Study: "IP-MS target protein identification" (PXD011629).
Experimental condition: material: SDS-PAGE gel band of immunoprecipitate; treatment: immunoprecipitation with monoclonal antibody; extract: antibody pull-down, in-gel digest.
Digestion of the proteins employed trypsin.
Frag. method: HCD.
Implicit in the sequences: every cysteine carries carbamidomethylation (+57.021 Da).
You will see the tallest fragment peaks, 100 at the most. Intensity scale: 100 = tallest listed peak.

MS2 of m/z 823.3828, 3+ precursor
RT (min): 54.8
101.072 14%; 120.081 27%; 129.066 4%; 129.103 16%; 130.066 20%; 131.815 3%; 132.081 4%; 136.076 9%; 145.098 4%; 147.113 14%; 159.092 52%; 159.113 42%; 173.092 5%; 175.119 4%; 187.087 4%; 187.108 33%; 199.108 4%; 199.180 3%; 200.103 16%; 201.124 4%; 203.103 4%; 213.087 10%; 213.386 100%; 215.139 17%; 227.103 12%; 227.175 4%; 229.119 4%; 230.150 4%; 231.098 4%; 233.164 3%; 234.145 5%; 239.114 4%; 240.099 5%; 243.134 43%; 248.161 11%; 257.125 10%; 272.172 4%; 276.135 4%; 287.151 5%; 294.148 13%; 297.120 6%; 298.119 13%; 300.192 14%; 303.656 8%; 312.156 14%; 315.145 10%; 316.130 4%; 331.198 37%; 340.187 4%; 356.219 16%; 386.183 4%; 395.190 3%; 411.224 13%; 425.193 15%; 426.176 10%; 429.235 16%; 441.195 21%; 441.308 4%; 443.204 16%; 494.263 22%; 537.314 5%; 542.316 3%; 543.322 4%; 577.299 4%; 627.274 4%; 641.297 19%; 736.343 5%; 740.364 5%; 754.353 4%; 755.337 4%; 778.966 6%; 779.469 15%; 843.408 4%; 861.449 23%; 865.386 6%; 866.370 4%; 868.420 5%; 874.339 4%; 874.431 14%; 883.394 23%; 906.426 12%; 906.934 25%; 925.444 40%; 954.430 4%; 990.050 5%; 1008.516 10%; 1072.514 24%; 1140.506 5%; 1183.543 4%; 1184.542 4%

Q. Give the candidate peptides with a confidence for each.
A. QWQPDVEWAQQFGGAVM(+15.99)YPSK
Reliability: very high

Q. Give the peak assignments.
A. 101.07 -> a1; 120.08 -> imm. F; 129.10 -> y1-18; 136.08 -> imm. Y; 147.11 -> y1; 159.09 -> imm. W; 234.15 -> y2; 287.15 -> a2; 298.12 -> b2-17; 312.16 -> int PDV; 315.15 -> b2; 331.20 -> y3; 386.18 -> int WAQ; 425.19 -> b3-18; 426.18 -> b3-17; 441.20 -> int PDVE; 443.20 -> b3; 494.26 -> y4; 577.30 -> y5-64; 627.27 -> int PDVEW; 641.30 -> y5; 736.34 -> b6-18; 740.36 -> y6; 754.35 -> b6; 861.45 -> y9-64; 865.39 -> b7-18; 866.37 -> b7-17; 868.42 -> y8; 883.39 -> b7; 925.44 -> y9; 1008.52 -> y10-64; 1072.51 -> y10; 1140.51 -> b9; 1183.54 -> y11-17; 1184.54 -> y11-17 M+1

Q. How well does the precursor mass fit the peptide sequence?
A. From the calculated m/z, 823.3828, an error of 0.0 ppm follows.

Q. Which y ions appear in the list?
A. y1, y2, y3, y4, y5, y6, y8, y9 and y10.